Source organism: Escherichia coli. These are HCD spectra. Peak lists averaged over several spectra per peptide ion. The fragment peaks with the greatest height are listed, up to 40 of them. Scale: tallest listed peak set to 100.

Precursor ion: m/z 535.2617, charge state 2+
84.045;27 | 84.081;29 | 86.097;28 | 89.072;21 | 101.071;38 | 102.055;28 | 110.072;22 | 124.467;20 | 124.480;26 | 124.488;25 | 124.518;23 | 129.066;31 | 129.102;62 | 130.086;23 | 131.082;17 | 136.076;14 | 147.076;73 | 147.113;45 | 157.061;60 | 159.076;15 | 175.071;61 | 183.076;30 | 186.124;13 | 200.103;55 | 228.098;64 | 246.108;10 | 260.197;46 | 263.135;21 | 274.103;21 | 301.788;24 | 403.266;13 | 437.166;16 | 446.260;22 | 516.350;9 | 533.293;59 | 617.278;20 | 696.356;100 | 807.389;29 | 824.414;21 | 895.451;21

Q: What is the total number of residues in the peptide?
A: 10 residues long.

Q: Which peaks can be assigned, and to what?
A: 84.045 [immonium E-H2O]; 84.081 [immonium K-NH3]; 86.097 [immonium L/I]; 101.071 [immonium Q]; 102.055 [immonium E]; 129.102 [y(1)-H2O]; 130.086 [y(1)-NH3]; 131.082 [int(SA-CO)]; 136.076 [immonium Y]; 147.076 [a(2)]; 147.113 [y(1)]; 157.061 [b(2)-H2O]; 159.076 [int(SA)]; 175.071 [b(2)]; 200.103 [int(AQ)]; 228.098 [b(3)-H2O]; 246.108 [b(3)]; 260.197 [y(2)]; 274.103 [int(SGE)]; 437.166 [int(YSGE)]; 446.260 [y(4)]; 533.293 [y(5)]; 696.356 [y(6)]; 807.389 [y(7)-NH3]; 824.414 [y(7)]; 895.451 [y(8)]

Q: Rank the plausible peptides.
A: SSAQYSGEIK, 0.99

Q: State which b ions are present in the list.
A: b2 and b3.